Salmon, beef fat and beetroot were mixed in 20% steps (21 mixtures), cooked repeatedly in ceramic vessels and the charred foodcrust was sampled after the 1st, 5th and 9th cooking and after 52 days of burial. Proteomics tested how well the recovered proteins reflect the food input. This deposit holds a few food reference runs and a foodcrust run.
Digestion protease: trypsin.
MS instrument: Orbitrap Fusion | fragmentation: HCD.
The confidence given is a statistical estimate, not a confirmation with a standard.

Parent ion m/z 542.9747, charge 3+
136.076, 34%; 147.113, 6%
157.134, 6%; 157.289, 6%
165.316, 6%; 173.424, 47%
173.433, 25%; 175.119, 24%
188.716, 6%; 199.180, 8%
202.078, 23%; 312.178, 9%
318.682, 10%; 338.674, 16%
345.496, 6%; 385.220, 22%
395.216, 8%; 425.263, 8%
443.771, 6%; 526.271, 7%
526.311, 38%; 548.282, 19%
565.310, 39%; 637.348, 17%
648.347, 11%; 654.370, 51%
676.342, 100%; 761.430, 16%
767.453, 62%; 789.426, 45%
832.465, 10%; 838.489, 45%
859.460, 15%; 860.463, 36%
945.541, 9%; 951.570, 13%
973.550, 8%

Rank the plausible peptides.
RLDYQIALQTLHR
Match probability: 0.99

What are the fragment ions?
175.12 -> y1 +R, 312.18 -> y2 +H, 425.26 -> y3 +L, 526.31 -> y4 +T, 654.37 -> y5 +Q, 767.45 -> y6 +L, 838.49 -> y7 +A, 951.57 -> y8 +I, 385.22 -> b3 +RLD, 548.28 -> b4 +Y, 676.34 -> b5 +Q, 338.67 -> b5²⁺, 789.43 -> b6 +I, 395.22 -> b6²⁺, 860.46 -> b7 +A, 973.55 -> b8 +L, 637.35 -> y5-NH3, 318.68 -> y5-H2O²⁺, 648.35 -> a5, 761.43 -> a6, 832.47 -> a7, 136.08 -> Y immonium

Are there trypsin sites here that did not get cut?
1: after R1.

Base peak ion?
The ion b5 gives the peak at m/z 676.342; it corresponds to the first 5 residues (RLDYQ), charge 1+.

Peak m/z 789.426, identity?
mz=789.426; ion=b6; description=the first 6 residues (RLDYQI), charge 1+

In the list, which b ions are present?
b3, b4, b5, b6, b7 and b8.